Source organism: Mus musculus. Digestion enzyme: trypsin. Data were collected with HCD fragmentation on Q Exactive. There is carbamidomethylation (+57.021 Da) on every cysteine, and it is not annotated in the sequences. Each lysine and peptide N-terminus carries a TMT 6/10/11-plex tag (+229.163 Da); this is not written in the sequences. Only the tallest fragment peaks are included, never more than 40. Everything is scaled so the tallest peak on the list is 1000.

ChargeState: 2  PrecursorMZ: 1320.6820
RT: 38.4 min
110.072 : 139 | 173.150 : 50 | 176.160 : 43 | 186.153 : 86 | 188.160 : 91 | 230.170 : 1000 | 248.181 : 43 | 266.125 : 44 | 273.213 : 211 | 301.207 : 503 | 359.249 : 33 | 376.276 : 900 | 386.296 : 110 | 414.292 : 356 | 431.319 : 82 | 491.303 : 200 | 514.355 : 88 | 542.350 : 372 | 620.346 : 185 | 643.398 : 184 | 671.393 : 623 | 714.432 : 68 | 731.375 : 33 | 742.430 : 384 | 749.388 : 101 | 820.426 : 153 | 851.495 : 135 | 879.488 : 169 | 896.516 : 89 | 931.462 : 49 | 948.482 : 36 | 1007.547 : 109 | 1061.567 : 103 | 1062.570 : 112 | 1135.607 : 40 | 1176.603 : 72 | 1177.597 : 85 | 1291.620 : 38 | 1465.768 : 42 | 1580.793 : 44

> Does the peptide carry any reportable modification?
Negative.

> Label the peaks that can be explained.
376.276 (y1 +K) | 491.303 (y2 +D) | 620.346 (y3 +E) | 749.388 (y4 +E) | 820.426 (y5 +A) | 948.482 (y6 +Q) | 1061.567 (y7 +L) | 1176.603 (y8 +D) | 1291.620 (y9 +D) | 301.207 (b1 +A) | 414.292 (b2 +L) | 542.350 (b3 +Q) | 671.393 (b4 +E) | 742.430 (b5 +A) | 879.488 (b6 +H) | 1007.547 (b7 +Q) | 1135.607 (b8 +Q) | 359.249 (y1-NH3) | 731.375 (y4-H2O) | 931.462 (y6-NH3) | 273.213 (a1) | 386.296 (a2) | 514.355 (a3) | 643.398 (a4) | 714.432 (a5) | 851.495 (a6) | 266.125 (internal HQ) | 110.072 (immonium H) | 230.170 (tag ion) | 1062.570 (y7 M+1) | 1177.597 (y8 M+1)

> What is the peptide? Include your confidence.
ALQEAHQQTLDDLQAEEDK
Conf.: almost certain, 99%

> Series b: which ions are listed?
b1, b2, b3, b4, b5, b6, b7 and b8.

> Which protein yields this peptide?
Myosin-2 (Myh2, G3UW82), residues 1005 to 1023; it is shared, with other genes numbering 4.